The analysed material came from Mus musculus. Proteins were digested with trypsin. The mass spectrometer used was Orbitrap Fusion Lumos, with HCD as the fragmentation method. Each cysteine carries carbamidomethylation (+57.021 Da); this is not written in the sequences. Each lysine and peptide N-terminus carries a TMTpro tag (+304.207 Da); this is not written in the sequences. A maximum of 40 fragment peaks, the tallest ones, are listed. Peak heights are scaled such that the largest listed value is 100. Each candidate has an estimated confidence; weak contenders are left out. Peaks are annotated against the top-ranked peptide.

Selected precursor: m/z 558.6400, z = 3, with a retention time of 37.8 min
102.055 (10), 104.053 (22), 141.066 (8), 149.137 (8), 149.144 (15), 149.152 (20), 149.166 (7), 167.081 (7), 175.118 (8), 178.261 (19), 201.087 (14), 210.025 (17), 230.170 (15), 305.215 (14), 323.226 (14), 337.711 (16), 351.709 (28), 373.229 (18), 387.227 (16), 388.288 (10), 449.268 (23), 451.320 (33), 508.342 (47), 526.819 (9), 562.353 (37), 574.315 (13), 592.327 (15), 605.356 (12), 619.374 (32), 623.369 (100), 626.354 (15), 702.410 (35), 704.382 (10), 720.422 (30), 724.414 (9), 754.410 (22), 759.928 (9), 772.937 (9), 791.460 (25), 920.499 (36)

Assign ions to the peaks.
y1 (451.320); y2 (508.342); y3 (623.369); y4 (754.410); b2 (449.268); b3 (562.353); b4 (619.374); b5 (720.422); b6 (791.460); b7 (920.499); y3-H2O (605.356); b5-H2O (702.410); internal AE (201.087); E immonium (102.055); M immonium (104.053); whole tag (305.215)

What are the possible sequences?
1. SGLGTAEMN(deam)GK [99%]